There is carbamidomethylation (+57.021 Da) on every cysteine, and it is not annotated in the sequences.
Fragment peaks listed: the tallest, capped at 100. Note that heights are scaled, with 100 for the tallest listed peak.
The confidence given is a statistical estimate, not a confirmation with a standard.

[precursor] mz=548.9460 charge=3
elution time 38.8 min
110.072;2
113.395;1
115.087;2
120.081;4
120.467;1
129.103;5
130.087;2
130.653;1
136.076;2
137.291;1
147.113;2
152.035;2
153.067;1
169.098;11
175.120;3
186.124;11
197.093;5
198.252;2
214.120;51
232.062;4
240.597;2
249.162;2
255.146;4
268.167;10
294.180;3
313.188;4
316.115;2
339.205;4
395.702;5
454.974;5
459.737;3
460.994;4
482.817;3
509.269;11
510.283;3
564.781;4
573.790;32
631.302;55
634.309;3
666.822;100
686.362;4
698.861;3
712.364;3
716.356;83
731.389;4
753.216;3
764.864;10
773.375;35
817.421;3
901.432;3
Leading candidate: VNVADEVQRSMGSPR
Chance of being right: 99%
Other possibilities: none close
PTMs: none
Monoisotopic mass: 1643.8050 Da
Share of listed intensity explained: 80%
Backbone bonds with an ion: 9 of 14
Order not shown by the fragments: R9-P14
Fragment assignments:
  175.120 y1
  395.702 y7(2+)
  459.737 y8(2+)
  509.269 y9(2+)
  573.790 y10(2+)
  631.302 y11(2+)
  666.822 y12(2+)
  716.356 y13(2+)
  773.375 y14(2+)
  214.120 b2
  313.188 b3
  255.146 y2-NH3
  901.432 y8-NH3
  564.781 y10-H2O(2+)
  764.864 y14-NH3(2+)
  197.093 b2-NH3
  186.124 a2
  316.115 int ADE

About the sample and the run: The sample was prepared from Homo sapiens. The peptides result from digestion with trypsin. These are HCD spectra.